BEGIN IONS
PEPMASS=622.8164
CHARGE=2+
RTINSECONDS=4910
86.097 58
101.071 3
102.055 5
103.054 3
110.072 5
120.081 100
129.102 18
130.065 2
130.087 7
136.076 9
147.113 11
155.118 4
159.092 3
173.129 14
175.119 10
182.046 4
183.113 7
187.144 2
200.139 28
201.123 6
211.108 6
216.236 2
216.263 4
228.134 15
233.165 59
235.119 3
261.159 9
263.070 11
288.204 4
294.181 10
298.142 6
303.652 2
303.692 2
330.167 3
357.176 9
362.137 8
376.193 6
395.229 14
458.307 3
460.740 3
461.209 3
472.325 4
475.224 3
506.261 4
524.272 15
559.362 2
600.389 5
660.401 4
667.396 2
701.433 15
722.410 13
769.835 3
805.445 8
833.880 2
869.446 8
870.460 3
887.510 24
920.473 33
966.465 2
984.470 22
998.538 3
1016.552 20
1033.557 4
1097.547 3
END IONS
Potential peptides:
1) FLDM[+15.9949]VVETFK (99%)
Chemical formula: C58H89N11O17S
Monoisotopic mass: 1243.6159 Da
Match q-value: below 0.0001
From protein: NAD-dependent succinate-semialdehyde dehydrogenase (IGS65_007430, A0AAX1K196)
Residues: 280-289
Observed mass: 1243.618 Da
Ion assignments:
immonium F 120.081
a2 233.165
immonium L/I 86.097
y8-64 920.473
y8 984.470
y1-18 129.102
y4 524.272
y3 395.229
y6 722.410
int(DM[+15.9949]) 263.070
y1 147.113
y2 294.181
b2 261.159
y7-64 805.445
y7 869.446
int(DM[+15.9949]V) 362.137
y1-17 130.087
immonium E 102.055
y4-18 506.261
y9-64 1033.557
int(DM[+15.9949]VV) 461.209
y9 1097.547
int(LDM[+15.9949]V) 475.224
int(VET) 330.167
y8-18 966.465

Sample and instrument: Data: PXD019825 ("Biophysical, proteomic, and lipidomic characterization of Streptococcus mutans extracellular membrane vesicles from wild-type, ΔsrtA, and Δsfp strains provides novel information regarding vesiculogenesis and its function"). Derived from Streptococcus mutans serotype C. Recorded for this sample: material: cytoplasmic membrane; medium: Terleckyj defined medium; genotype: wild type. The enzyme used for digestion was trypsin. Data acquired on Q Exactive HF.